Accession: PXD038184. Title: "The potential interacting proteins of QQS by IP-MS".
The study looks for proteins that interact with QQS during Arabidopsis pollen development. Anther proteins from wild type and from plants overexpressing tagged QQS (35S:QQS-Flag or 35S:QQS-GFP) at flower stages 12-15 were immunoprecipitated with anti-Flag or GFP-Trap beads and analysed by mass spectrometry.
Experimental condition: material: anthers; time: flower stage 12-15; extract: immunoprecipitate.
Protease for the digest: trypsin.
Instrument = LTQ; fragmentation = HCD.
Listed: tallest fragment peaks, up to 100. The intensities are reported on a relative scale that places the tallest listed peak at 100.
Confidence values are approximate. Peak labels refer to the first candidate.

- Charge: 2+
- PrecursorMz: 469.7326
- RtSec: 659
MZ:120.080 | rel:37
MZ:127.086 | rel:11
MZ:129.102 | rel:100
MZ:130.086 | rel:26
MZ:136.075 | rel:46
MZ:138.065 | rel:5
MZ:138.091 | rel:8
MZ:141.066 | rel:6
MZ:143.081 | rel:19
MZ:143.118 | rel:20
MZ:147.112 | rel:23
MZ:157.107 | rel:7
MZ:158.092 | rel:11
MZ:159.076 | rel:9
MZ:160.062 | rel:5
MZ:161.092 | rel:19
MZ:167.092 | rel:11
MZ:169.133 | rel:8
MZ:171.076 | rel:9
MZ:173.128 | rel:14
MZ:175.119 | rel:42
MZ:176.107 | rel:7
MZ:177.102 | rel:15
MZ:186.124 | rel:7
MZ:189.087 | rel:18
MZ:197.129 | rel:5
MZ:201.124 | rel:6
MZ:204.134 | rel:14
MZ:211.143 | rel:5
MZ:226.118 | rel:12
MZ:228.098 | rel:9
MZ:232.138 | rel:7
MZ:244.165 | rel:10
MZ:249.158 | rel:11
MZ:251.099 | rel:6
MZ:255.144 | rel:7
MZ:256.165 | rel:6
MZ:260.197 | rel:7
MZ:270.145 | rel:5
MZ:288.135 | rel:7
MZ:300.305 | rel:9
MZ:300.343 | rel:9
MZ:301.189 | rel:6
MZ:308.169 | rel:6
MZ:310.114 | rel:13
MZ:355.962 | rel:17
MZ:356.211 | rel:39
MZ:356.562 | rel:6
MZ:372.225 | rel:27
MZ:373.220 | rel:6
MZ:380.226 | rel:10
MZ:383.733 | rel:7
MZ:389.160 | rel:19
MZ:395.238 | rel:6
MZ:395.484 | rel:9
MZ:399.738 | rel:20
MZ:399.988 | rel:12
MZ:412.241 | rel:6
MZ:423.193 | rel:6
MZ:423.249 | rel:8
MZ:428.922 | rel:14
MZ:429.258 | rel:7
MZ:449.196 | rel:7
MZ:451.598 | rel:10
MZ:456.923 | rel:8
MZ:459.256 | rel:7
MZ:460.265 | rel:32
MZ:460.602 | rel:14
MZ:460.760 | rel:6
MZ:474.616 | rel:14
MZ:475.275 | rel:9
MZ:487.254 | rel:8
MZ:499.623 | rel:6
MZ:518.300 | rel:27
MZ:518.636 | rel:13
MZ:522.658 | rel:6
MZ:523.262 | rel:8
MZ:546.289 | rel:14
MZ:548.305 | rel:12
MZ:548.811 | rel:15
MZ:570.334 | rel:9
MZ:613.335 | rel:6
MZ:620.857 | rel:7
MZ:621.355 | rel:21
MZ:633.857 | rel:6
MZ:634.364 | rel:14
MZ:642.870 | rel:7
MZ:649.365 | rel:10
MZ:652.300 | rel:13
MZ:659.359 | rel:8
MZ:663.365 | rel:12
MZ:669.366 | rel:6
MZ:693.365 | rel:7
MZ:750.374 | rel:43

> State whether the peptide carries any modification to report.
None to report.

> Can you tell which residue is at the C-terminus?
Lysine, K.

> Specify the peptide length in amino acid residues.
The peptide is 9 residues long.

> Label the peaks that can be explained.
147.112 y1, 372.225 y3, 459.256 y4, 546.289 y5, 693.365 y6, 750.374 y7, 189.087 b2, 129.102 y1-H2O, 130.086 y1-NH3, 171.076 b2-H2O, 228.098 b3-H2O, 161.092 a2, 120.080 immonium F

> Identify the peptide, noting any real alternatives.
STGFSSPQK (confident, 99%)

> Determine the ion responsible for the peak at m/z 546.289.
Ion y5 is the peak at m/z 546.289: the last 5 residues (SSPQK), charge 1+.

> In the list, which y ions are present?
y1, y3, y4, y5, y6 and y7.

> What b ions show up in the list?
b2.

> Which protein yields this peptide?
Branched-chain-amino-acid aminotransferase-like protein 2 (At5g27410, Q9ASR4), residues 200 to 208; the same sequence is also encoded elsewhere (other genes: 3).